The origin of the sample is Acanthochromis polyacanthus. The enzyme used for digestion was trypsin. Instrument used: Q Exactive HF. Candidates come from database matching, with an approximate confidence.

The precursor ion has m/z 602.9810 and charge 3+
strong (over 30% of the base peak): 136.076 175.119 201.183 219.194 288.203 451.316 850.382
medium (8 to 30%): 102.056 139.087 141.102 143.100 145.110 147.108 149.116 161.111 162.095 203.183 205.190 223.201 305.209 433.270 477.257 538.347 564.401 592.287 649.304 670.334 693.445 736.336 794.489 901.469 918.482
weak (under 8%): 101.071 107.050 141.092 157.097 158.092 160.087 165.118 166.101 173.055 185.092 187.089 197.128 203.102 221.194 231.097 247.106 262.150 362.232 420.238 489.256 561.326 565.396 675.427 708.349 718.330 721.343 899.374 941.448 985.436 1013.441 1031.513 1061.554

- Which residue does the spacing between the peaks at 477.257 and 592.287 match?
  The gap comes to 115.030. The residue that fits is aspartate (D), residue mass 115.027.

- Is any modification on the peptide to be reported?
  Yes. Modification list: an iTRAQ 8-plex tag on the N-terminus and an iTRAQ 8-plex tag on K11.

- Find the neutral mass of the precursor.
  That works out to 1805.921 Da: (m/z − 1.00728) × 3.

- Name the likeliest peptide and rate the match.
  [+304.2054]-GDDGSNYTEIK[+304.2054]
How sure: almost certain
Next best: n/a

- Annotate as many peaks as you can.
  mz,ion
102.056,E immonium
136.076,Y immonium
305.209,tag ion
362.232,b1
451.316,y1
477.257,b2
564.401,y2
592.287,b3
649.304,b4
675.427,y3-H2O
693.445,y3
718.330,b5-H2O
736.336,b5
794.489,y4
850.382,b6
1013.441,b7